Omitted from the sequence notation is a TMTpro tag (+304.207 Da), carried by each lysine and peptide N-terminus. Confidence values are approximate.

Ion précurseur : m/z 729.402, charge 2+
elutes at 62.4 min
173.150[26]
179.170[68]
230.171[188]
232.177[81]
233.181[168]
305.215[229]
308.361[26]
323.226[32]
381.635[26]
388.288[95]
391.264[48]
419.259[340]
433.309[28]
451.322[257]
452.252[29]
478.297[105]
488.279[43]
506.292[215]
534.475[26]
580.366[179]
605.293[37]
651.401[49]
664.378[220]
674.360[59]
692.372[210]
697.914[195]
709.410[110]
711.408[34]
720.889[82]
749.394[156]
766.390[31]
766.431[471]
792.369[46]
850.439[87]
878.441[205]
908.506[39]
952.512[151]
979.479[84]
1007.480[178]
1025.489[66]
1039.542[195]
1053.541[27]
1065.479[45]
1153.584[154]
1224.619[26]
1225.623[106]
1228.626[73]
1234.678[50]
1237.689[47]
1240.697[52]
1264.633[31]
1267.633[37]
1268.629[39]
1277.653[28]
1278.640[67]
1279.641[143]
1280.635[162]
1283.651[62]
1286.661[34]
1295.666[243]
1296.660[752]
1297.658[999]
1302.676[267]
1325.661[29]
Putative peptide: NSWGEEK
Est. probability: 0.99
Modified residues: only the fixed ones; Matched intensity: 44%; Cleavages seen: 6 of 6; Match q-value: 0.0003; Organism: Mus musculus; Order not shown by the fragments: none
Labelled peaks: 766.431: y4; 419.259: b1; 451.322: y1; 305.215: intact tag; 664.378: a3; 506.292: b2; 692.372: b3; 878.441: b5; 1039.542: y6; 580.366: y2; 1007.480: b6; 749.394: b4; 952.512: y5; 709.410: y3; 478.297: a2; 850.439: a5; 979.479: a6; 720.889: parent-NH3(2+); 674.360: b3-H2O; 391.264: a1; 488.279: b2-H2O; 433.309: y1-H2O

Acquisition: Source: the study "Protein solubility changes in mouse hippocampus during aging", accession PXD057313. This sample is of Mus musculus origin. The sample: run type: fraction series; material: hippocampus; fraction: 40. Protease: trypsin. Acquired on Orbitrap Exploris 480 with HCD.